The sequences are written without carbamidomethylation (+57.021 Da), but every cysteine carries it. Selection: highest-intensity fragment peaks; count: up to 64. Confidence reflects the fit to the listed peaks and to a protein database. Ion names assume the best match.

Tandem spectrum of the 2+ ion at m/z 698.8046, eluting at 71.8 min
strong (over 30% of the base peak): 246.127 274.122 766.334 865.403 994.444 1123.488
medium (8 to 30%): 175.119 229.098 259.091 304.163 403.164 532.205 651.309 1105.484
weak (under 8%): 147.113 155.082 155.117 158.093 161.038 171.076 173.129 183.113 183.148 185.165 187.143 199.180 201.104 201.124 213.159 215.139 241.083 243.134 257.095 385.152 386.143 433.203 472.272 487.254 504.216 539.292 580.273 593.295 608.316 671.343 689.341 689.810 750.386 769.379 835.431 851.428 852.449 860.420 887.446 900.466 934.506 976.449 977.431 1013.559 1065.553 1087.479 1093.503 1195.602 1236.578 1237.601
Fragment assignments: 175.119: y1, 304.163: y2, 433.203: y3, 580.273: y4, 651.309: y5, 766.334: y6, 865.403: y7, 994.444: y8, 1123.488: y9, 1236.578: y10, 274.122: b2, 403.164: b3, 532.205: b4, 158.093: y1-NH3, 1105.484: y9-H2O, 385.152: b3-H2O, 246.127: a2, 215.139: int(LE-CO), 241.083: int(EE-H2O), 243.134: int(LE), 259.091: int(EE)
Candidate: CLEEVDAFEER, very strong, 99%
PTMs: only the fixed ones
Theoretical neutral mass: 1395.5976 Da
Precursor error: -2.1 ppm
Share of listed intensity explained: 77%
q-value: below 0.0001
Neutral mass: 1395.595 Da

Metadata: Species sampled: Cricetulus griseus. Experimental condition: strain: CHO-K1 (monoclonal antibody producing); material: cells; medium: SFM-II; treatment: 37 °C (no shift). The digestion used trypsin. Mass spectrometer Orbitrap Eclipse, fragmentation HCD.